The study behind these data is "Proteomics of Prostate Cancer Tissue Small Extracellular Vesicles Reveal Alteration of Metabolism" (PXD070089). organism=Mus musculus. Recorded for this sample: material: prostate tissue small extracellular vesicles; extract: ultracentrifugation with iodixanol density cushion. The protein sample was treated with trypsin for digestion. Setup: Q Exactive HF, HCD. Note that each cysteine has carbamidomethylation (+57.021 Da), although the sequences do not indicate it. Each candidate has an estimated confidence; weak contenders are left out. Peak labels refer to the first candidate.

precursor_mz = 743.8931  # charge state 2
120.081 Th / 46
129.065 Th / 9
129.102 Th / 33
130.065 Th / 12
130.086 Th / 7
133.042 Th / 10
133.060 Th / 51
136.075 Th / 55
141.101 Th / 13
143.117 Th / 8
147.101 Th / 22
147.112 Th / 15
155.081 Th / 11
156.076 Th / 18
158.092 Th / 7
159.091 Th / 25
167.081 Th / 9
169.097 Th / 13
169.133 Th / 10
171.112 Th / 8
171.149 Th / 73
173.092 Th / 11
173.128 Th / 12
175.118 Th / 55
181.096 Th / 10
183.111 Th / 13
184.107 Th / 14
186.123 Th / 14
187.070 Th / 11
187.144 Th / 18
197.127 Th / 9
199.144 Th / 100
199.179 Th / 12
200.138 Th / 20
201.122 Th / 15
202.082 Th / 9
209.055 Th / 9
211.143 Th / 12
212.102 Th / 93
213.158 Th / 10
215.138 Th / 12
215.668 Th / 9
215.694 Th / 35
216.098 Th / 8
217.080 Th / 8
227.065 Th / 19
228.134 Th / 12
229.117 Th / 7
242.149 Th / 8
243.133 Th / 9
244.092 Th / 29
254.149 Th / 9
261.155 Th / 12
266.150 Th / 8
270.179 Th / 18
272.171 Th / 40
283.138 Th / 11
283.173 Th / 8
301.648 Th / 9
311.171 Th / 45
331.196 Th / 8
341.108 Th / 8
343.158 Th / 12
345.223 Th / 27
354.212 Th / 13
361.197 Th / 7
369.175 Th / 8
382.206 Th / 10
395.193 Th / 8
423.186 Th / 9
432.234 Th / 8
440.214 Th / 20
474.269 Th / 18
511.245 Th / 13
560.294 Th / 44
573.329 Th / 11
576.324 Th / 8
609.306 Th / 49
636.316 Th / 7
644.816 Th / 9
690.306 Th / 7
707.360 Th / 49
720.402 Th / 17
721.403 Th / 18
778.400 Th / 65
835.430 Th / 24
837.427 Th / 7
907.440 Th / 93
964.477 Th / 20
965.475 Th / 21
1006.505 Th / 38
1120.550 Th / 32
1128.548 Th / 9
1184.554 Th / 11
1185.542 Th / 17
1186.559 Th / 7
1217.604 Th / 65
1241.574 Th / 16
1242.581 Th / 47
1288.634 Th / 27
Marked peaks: y1 +R 175.118, y2 +W 361.197, y3 +A 432.234, y5 +GA 560.294, y6 +F 707.360, y7 +A 778.400, y8 +E 907.440, y9 +V 1006.505, y10 +N 1120.550, y11 +P 1217.604, y11^2 609.306, y12 +A 1288.634, y12^2 644.816, b2 +VV 199.144, b3 +A 270.179, y1-NH3 158.092, y12-NH3^2 636.316, a2 171.149, internal-APN 283.138, internal-PNV 311.171, internal-NVE 343.158, internal-VAPN 382.206, internal-PNVE 440.214, immonium F 120.081, immonium W 159.091
What it could be:
1. VVAPNVEAFGAAWR	99%
Mods: none
Formula: C69H103N19O18
Theoretical neutral mass: 1485.7728 Da
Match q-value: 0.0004
Specificity: one end was not made by the enzyme